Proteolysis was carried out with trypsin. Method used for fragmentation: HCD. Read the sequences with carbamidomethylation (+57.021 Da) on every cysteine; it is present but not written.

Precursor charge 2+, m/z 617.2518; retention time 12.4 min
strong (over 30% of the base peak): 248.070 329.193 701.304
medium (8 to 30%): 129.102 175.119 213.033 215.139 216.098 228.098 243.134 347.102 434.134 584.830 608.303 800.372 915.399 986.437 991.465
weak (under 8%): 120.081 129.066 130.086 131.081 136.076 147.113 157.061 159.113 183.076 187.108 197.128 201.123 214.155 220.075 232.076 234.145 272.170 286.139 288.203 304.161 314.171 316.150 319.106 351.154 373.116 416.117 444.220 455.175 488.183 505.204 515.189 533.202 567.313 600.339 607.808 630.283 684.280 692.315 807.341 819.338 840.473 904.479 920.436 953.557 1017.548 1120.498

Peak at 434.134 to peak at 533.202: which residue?
A difference of 99.068 is observed; it matches valine (V), residue mass 99.068.

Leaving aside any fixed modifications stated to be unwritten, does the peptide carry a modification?
Modifications to report: none.

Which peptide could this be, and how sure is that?
SCADVPCDPGR, probability 0.99

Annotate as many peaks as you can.
175.119 = y(1), 197.128 = int(VP), 220.075 = a(2), 232.076 = int(CA), 248.070 = b(2), 286.139 = int(ADV), 319.106 = b(3), 329.193 = y(3), 347.102 = int(CAD), 351.154 = y(6)²⁺, 373.116 = int(PCD), 434.134 = b(4), 444.220 = y(4), 505.204 = a(5), 515.189 = b(5)-H2O, 533.202 = b(5), 684.280 = y(6)-NH3, 701.304 = y(6), 800.372 = y(7), 915.399 = y(8), 986.437 = y(9)

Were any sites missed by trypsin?
Missed sites: 0.

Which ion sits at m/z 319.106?
m/z 319.106 is due to b(3), that is, the first 3 residues (SCA), charge 1+.

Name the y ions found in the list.
y1, y3, y4, y6, y7, y8 and y9.